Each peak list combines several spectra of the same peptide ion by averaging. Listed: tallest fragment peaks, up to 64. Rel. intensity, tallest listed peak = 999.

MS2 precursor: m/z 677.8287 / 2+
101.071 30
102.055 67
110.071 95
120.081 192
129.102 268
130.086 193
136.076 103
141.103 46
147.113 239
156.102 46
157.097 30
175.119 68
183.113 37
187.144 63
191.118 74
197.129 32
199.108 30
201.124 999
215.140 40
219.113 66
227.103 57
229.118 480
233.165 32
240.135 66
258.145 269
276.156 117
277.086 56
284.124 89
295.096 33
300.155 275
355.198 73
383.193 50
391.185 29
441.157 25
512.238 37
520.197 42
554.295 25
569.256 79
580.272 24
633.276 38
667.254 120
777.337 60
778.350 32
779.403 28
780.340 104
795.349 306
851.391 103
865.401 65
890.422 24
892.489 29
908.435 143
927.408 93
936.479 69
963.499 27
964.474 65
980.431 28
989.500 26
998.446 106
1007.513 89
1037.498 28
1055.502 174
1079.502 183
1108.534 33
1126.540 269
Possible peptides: {"DIAFLPEGVDEK plus a sodium ion in place of a proton (+21.982 Da), site not determined": "99%"}
From protein: Toxin-antitoxin biofilm protein TabA (tabA, P0AF96)
Protein positions: 99-110
Organism: Escherichia coli
Assigned peaks:
101.071 30 n/a
102.055 67 imm E
110.071 95 n/a
120.081 192 imm F
129.102 268 y1-H2O
130.086 193 y1-NH3
136.076 103 n/a
141.103 46 n/a
147.113 239 y1
156.102 46 n/a
157.097 30 int(GV)
175.119 68 n/a
183.113 37 n/a
187.144 63 n/a
191.118 74 int(AF-CO)
197.129 32 n/a
199.108 30 int(PE-CO)
201.124 999 a2
215.140 40 n/a
219.113 66 int(AF)
227.103 57 int(PE)
229.118 480 b2
233.165 32 n/a
240.135 66 n/a
258.145 269 y2-H2O
276.156 117 y2
277.086 56 n/a
284.124 89 int(PEG)
295.096 33 n/a
300.155 275 b3
355.198 73 n/a
383.193 50 int(PEGV)
391.185 29 n/a
441.157 25 n/a
512.238 37 y4
520.197 42 int(PEGVD(na))
554.295 25 n/a
569.256 79 y5
580.272 24 n/a
633.276 38 n/a
667.254 120 n/a
777.337 60 y7-H2O
778.350 32 y7-H2O iso1
779.403 28 n/a
780.340 104 n/a
795.349 306 y7
851.391 103 n/a
865.401 65 n/a
890.422 24 y8-H2O
892.489 29 n/a
908.435 143 y8
927.408 93 n/a
936.479 69 n/a
963.499 27 n/a
964.474 65 n/a
980.431 28 n/a
989.500 26 n/a
998.446 106 n/a
1007.513 89 n/a
1037.498 28 y9-H2O
1055.502 174 y9
1079.502 183 b10
1108.534 33 y10-H2O
1126.540 269 y10

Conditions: The sample material stems from Escherichia coli. The fragmentation method was HCD.